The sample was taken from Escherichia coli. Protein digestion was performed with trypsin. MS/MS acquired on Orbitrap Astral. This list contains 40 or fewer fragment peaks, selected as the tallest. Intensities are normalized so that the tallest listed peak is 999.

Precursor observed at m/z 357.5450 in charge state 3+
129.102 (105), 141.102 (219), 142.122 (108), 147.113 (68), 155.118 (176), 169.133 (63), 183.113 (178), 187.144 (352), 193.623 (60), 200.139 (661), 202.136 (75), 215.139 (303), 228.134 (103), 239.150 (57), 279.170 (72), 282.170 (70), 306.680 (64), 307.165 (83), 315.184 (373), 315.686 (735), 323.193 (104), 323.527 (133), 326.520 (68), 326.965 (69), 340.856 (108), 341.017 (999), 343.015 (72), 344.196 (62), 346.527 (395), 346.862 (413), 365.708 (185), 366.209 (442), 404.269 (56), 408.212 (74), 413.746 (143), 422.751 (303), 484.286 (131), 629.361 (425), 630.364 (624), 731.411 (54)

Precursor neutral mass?
By the relation M = (m/z − 1.00728) × 3, M is 1069.613 Da.

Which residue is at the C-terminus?
Lysine, written K.

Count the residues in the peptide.
9 residues.

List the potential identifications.
- NILTPEQKK (98%)

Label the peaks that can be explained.
129.102 [y(1)-H2O] | 147.113 [y(1)] | 193.623 [y(3)-NH3^2] | 200.139 [a(2)] | 202.136 [y(3)^2] | 228.134 [b(2)] | 315.184 [y(5)^2] | 365.708 [y(6)^2] | 629.361 [y(5)]